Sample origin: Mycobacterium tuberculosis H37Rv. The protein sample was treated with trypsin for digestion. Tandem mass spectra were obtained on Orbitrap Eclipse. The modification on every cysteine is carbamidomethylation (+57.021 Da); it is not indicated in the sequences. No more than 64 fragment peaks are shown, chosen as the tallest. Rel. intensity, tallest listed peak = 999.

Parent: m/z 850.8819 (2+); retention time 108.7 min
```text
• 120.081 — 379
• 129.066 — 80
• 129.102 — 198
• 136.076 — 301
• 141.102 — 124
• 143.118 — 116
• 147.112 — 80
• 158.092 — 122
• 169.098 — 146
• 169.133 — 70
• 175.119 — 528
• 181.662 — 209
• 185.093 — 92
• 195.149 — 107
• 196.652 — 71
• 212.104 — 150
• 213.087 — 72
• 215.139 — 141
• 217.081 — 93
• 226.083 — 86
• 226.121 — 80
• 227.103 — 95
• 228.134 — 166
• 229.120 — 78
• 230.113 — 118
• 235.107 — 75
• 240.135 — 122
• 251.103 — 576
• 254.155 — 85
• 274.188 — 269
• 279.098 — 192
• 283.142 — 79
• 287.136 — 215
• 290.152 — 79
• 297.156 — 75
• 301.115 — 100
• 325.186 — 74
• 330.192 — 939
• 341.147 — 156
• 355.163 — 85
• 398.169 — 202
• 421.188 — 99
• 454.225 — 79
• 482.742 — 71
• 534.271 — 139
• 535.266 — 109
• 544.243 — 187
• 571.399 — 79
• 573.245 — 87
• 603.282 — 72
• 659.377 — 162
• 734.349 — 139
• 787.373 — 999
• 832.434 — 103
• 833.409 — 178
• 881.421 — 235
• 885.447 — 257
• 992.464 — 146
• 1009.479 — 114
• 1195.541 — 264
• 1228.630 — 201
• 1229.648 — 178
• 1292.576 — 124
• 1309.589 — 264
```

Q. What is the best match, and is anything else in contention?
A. DYINGEQFAELMDR
Confidence in the match: 0.99

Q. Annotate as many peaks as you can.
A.
175.12: y1
421.19: y3
534.27: y4
734.35: y6
881.42: y7
1009.48: y8
1195.54: y10
1309.59: y11
279.10: b2
158.09: y1-17
251.10: a2
301.12: int. NGE
120.08: immonium F
136.08: immonium Y

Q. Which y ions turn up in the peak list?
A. y1, y3, y4, y6, y7, y8, y10 and y11.

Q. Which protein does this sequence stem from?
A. Putative thiosulfate sulfurtransferase SseA (sseA, P9WHF7), residues 71 to 84.

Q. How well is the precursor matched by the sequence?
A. Against the calculated m/z of 850.8829, the error is -1.1 ppm.

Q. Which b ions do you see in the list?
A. b2.